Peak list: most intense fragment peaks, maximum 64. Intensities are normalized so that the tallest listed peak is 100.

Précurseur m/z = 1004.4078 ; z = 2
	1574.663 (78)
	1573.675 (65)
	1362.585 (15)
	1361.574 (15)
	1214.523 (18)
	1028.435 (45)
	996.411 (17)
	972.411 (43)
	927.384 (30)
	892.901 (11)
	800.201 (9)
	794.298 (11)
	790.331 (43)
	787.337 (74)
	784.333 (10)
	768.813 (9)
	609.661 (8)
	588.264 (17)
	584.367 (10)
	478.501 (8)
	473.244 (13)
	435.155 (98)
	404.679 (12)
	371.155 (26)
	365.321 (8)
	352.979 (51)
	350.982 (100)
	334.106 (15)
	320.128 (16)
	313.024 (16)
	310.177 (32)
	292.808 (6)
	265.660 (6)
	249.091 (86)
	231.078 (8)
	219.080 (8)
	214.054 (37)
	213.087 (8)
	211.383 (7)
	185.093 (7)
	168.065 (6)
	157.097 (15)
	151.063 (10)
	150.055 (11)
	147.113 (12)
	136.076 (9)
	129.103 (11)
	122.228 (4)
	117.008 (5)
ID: TM(ox)ADPDFWTHSDDYYK (0.99)
Modifications: oxidation on M2; Elemental formula: C90H118N20O31S; Mass error: +0.9 ppm; From protein: E3 ubiquitin-protein ligase Praja-1 (PJA1, Q8NG27); Protein positions: 344-359; Species: Homo sapiens; Residues whose order the peaks leave open: T1-M2, P5-D6, S11-D12
Assigned peaks:
147.113 → y(1)
310.177 → y(2)
473.244 → y(3)
588.264 → y(4)
790.331 → y(6)
927.384 → y(7)
1028.435 → y(8)
1214.523 → y(9)
1361.574 → y(10)
1573.675 → y(12)
787.337 → y(12)++
249.091 → b(2)
320.128 → b(3)
435.155 → b(4)
794.298 → b(7)
129.103 → y(1)-H2O
185.093 → b(2)-CH4SO
231.078 → b(2)-H2O
371.155 → b(4)-CH4SO
972.411 → prec-CH4SO++
213.087 → int DP
219.080 → int M(ox)A
334.106 → int M(ox)AD
136.076 → immonium Y
1362.585 → y(10) 13C

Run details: Biological source: Homo sapiens. The sample was digested using trypsin. Fragmentation was carried out by HCD.